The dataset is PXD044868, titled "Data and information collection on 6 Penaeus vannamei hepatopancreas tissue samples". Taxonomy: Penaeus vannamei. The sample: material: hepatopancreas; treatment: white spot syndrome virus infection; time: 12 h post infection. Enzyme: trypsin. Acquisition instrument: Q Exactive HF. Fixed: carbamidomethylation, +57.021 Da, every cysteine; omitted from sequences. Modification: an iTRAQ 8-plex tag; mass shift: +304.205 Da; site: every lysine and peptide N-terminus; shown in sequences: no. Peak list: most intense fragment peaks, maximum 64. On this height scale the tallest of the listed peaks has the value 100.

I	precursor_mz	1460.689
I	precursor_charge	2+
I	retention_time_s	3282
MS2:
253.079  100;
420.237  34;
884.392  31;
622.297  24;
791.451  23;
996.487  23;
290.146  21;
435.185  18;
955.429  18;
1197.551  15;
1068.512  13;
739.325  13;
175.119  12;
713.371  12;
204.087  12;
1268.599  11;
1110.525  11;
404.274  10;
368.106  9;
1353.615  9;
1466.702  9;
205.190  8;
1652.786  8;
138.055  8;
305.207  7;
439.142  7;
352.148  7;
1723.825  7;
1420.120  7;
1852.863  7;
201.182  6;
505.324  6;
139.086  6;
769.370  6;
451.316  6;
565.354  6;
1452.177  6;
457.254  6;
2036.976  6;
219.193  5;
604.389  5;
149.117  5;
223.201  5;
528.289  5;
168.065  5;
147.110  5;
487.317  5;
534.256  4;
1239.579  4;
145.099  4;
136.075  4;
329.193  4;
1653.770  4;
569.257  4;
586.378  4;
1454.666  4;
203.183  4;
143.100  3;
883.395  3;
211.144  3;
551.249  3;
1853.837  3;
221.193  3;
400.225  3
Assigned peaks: 175.119 is y1, 329.193 is y3, 400.225 is y4, 457.254 is y5, 528.289 is y6, 713.371 is y8, 996.487 is y11, 1110.525 is y12, 1239.579 is y13, 1353.615 is y14, 1466.702 is y15, 1652.786 is y16, 1723.825 is y17, 1852.863 is y18, 2036.976 is y20, 420.237 is b1, 622.297 is b3, 769.370 is b4, 884.392 is b5, 955.429 is b6, 1068.512 is b7, 1197.551 is b8, 1268.599 is b9, 1454.666 is b10, 1452.177 is parent-NH3(2+)
Suggested sequence: DSDFDAIEAWLNENPGEGQAGAGPR
Est. probability: 99%
Close rivals: none
PTMs: only the fixed ones; Chemical formula: C118[13C]7H186N35[15N]O45; Theoretical neutral mass: 2919.3578 Da; Intensity explained: 44%; Cleavages seen: 19 of 24; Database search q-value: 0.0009; Species: Penaeus vannamei; Neutral mass: 2919.363 Da; Residues the ladder does not order: S2-D3, P15-E17, G18-Q19, G23-P24